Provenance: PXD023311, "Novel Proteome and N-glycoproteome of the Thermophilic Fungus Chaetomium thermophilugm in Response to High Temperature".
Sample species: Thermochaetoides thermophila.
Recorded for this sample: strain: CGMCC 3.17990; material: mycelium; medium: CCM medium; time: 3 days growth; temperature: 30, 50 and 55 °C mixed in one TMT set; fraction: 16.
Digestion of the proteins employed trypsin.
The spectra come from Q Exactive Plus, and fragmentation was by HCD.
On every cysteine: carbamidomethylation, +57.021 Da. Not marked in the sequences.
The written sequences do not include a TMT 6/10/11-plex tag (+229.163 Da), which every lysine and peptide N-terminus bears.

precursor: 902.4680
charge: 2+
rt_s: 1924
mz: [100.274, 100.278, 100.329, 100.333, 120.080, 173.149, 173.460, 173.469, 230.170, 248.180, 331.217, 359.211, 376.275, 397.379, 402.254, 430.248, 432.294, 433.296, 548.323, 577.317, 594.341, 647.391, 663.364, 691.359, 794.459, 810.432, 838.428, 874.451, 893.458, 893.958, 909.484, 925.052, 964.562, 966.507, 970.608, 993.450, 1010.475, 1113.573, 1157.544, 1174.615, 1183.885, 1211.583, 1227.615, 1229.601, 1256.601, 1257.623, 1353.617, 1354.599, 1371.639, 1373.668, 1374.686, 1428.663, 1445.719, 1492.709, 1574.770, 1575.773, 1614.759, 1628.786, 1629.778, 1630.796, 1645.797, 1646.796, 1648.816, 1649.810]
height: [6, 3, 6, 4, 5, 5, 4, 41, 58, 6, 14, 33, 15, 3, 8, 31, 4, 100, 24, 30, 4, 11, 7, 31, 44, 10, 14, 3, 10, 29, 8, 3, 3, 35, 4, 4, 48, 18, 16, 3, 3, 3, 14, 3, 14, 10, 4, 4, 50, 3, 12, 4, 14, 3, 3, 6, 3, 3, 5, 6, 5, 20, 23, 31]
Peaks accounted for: {"F immonium": 120.08, "tag ion": 230.17, "a1": 331.22, "b1": 359.21, "y1": 376.28, "a2": 402.25, "b2": 430.25, "y2": 433.30, "y3": 548.32, "b3": 577.32, "y4": 647.39, "a4": 663.36, "b4": 691.36, "y5": 794.46, "a5": 810.43, "b5": 838.43, "prec-H2O++": 893.46, "prec-NH3++": 893.96, "y6": 909.48, "y7": 966.51, "b7-NH3": 993.45, "b7": 1010.48, "y8": 1113.57, "b8": 1157.54, "y9": 1227.62, "b9": 1256.60, "b10-H2O": 1353.62, "b10": 1371.64, "y10": 1374.69, "b11": 1428.66, "y11": 1445.72}
Best candidate: EAFNFGDFVDGK - 99%
Formula: C78[13C]8H124N16[15N]2O24 | Calculated mass: 1802.9245 Da | Share of listed intensity explained: 75% | Cleavages seen: 11 of 11 | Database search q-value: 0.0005 | Measured neutral mass: 1802.921 Da